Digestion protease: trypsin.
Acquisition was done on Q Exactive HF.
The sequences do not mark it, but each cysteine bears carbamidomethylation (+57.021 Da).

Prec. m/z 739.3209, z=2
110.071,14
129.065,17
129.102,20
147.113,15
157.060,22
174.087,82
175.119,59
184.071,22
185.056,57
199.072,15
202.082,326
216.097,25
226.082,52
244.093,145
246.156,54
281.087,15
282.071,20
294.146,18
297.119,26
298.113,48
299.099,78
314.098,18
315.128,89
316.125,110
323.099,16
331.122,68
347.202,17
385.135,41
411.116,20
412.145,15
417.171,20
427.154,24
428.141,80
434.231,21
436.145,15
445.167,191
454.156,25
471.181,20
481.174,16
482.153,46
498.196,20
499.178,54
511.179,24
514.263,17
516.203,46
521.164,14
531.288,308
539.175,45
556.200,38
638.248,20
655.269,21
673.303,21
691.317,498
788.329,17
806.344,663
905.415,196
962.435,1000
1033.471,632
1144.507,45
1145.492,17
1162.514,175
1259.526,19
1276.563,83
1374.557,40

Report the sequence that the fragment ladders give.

Neutral mass 1476.627 Da (precursor m/z 739.3209, 2+).

y series read C-terminus first; origin at water plus a proton (19.018):
y1 175.119: +156.101 = R
y2 246.156: +71.037 = A
y3 347.202: +101.046 = T
y4 434.231: +87.029 = S
y5 531.288: +97.057 = P
y6 691.317: +160.029 = C(+57.02)
y7 806.344: +115.027 = D
y8 905.415: +99.071 = V
y9 962.435: +57.020 = G
y10 1033.471: +71.036 = A
y11 1162.514: +129.043 = E
y12 1276.563: +114.049 = N
Last y ion to MH+: 201.07 = tentatively N + S, order unknown

b ions, from the N-terminus, starting at a proton (1.007):
b2 202.082: +201.075 = tentatively N + S, order unknown
b3 316.125: +114.043 = N
b4 445.167: +129.042 = E
b5 516.203: +71.036 = A

Together the steps give (201.075 Da)NEAGVDCPSTAR, with each open stretch written as its mass.

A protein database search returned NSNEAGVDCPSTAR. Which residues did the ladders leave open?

NS weighs 201.075, for the gap of 201.075.
Its calculated mass is 1476.626 Da, and the precursor gives 1476.627.

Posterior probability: 99%
Peak assignments: internal AG 129.065, a2 174.087, y1 175.119, b2-18 184.071, b2-17 185.056, b2 202.082, internal NE-28 216.097, internal NE-18 226.082, internal NE 244.093, y2 246.156, internal NEA-18 297.119, b3-18 298.113, b3-17 299.099, internal NEA 315.128, b3 316.125, internal SNE 331.122, y3 347.202, a4 417.171, b4-18 427.154, b4-17 428.141, y4 434.231, b4 445.167, b5-18 498.196, b5-17 499.178, y5-17 514.263, b5 516.203, y5 531.288, b6-17 556.200, b7-17 655.269, y6-18 673.303, y6 691.317, y7-18 788.329, y7 806.344, y8 905.415, y9 962.435, y10 1033.471, y11-18 1144.507, y11-17 1145.492, y11 1162.514, y12-17 1259.526, y12 1276.563